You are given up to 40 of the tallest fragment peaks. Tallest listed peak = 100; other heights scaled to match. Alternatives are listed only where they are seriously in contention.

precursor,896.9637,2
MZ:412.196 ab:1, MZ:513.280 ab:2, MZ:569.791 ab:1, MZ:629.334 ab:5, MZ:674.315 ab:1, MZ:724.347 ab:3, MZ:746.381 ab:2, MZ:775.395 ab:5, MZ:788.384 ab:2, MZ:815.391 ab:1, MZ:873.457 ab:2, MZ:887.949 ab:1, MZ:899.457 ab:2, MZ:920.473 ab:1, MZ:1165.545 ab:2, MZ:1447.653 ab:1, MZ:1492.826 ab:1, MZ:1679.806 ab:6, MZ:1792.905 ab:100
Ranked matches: {"IMGGSLDAKGSFPWQAK": "90%"}
Calculated monoisotopic mass: 1791.8978 Da; Precursor mass error: +8.4 ppm; Bond coverage: 7 of 16; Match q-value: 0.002; Precursor neutral mass: 1791.913 Da; Order not shown by the fragments: M2-G3, G4-D7, A8-K9, G10-F12, P13-W14, A16-K17
Explained peaks:
MZ:412.196 ab:1 annotation:?, MZ:513.280 ab:2 annotation:?, MZ:569.791 ab:1 annotation:?, MZ:629.334 ab:5 annotation:y5, MZ:674.315 ab:1 annotation:b7, MZ:724.347 ab:3 annotation:b14^2, MZ:746.381 ab:2 annotation:y14^2, MZ:775.395 ab:5 annotation:?, MZ:788.384 ab:2 annotation:b15^2, MZ:815.391 ab:1 annotation:b16-17^2, MZ:873.457 ab:2 annotation:b9, MZ:887.949 ab:1 annotation:precursor-18^2, MZ:899.457 ab:2 annotation:?, MZ:920.473 ab:1 annotation:y8, MZ:1165.545 ab:2 annotation:?, MZ:1447.653 ab:1 annotation:?, MZ:1492.826 ab:1 annotation:?, MZ:1679.806 ab:6 annotation:y16, MZ:1792.905 ab:100 annotation:precursor

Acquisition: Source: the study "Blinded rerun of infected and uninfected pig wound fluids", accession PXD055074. The sample was sourced from Sus scrofa domesticus. Recorded for this sample: material: wound fluid from dressing; time: 24 hours post infection (day 1); extract: endogenous peptides (30 kDa filtrate). The proteins had been digested by trypsin. For these measurements the instrument was timsTOF HT.